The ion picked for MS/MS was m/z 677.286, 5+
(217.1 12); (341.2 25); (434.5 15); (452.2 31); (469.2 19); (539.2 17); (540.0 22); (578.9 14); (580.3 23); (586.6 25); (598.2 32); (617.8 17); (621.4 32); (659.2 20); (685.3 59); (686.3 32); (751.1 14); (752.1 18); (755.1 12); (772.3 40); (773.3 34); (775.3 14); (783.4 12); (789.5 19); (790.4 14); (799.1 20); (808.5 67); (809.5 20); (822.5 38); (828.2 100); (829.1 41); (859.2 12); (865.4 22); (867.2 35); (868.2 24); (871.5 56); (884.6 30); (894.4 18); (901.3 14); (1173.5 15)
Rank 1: unassigned
Observed mass: 3381.394 Da

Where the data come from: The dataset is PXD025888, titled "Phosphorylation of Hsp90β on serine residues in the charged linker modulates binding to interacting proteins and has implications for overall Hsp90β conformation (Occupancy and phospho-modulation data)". Sample from Homo sapiens. Acquired on Orbitrap Fusion. Fragment masses are of low resolution, good to about 0.5 m/z.